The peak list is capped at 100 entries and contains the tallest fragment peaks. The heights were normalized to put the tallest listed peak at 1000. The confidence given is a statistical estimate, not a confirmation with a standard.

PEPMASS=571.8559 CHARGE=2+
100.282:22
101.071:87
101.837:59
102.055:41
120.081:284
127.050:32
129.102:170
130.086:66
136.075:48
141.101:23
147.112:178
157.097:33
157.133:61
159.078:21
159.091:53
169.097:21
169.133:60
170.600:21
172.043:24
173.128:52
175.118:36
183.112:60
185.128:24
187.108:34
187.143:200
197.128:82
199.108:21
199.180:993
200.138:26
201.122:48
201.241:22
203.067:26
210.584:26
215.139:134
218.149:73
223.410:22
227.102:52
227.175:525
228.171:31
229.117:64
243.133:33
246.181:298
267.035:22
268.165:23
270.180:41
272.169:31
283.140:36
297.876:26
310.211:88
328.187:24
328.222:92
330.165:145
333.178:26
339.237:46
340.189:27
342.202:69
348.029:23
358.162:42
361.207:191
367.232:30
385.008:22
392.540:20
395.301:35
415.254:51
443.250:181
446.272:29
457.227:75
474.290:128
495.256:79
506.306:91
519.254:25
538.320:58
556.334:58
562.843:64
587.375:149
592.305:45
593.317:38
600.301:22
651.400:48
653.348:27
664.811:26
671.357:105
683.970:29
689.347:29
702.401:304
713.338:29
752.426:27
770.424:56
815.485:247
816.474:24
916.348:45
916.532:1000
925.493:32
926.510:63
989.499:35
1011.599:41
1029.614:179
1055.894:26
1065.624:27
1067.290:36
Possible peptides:
  ILTLDIIDVK, confident
Matched intensity: 69%
Organism: Marchantia polymorpha
Precursor neutral mass: 1141.697 Da
Order taken from the database: none
What each peak is: 129.102 -> y1-H2O, 130.086 -> y1-NH3, 147.112 -> y1, 187.143 -> internal-LT-CO, 197.128 -> internal-LT-H2O, 199.180 -> a2, 201.122 -> internal-LD-CO, 215.139 -> internal-LT, 227.175 -> b2, 228.171 -> y2-H2O, 229.117 -> internal-LD, 246.181 -> y2, 310.211 -> b3-H2O, 328.187 -> internal-IDV, 328.222 -> b3, 330.165 -> internal-TLD, 342.202 -> internal-LDI, 361.207 -> y3, 443.250 -> internal-LTLD, 457.227 -> internal-DIID, 474.290 -> y4, 506.306 -> y9-H2O 2+, 538.320 -> b5-H2O, 556.334 -> b5, 562.843 -> p-H2O 2+, 587.375 -> y5, 651.400 -> b6-H2O, 702.401 -> y6, 815.485 -> y7, 916.532 -> y8, 1011.599 -> y9-H2O, 1029.614 -> y9

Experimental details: Species: Marchantia polymorpha. The sample: run type: fraction series; material: thallus with rhizoids; pooled conditions: Tak-1, Tak-2, Mpfer-1, Mpmri-1; extract: strong cation exchange fractionation; fraction: SCX fraction 6. Digest: trypsin. MS2 spectra: HCD, acquired on Q Exactive Plus.